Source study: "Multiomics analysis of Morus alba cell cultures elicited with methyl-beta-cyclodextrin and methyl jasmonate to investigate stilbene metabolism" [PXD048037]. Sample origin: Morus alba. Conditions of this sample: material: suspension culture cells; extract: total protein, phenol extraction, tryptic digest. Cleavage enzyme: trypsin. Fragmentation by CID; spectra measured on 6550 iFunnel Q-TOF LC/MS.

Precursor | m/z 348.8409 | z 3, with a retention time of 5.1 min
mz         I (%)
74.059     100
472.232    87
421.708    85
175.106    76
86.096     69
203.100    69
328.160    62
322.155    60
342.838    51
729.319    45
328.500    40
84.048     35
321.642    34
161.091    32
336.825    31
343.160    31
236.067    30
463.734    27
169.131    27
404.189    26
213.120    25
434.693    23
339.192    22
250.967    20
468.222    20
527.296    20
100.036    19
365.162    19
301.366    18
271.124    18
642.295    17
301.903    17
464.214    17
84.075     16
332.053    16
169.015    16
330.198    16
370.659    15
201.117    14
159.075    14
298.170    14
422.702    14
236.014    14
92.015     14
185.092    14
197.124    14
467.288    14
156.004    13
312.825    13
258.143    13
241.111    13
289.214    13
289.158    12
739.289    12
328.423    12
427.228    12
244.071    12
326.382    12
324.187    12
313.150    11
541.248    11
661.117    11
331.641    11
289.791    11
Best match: TTLSTDHNR, probability 0.99
PTMs: none; Calculated monoisotopic mass: 1043.4996 Da; Residues the ladder does not order: D6-H7, N8-R9
Marked peaks: 74.059 a1, 86.096 imm. L/I, 175.106 a2, 185.092 b2-H2O, 203.100 b2, 271.124 y4++, 289.158 y2, 298.170 b3-H2O, 342.838 parent-H2O+++, 343.160 parent-NH3+++, 365.162 y6++, 421.708 y7++, 472.232 y8++, 541.248 y4, 642.295 y5, 729.319 y6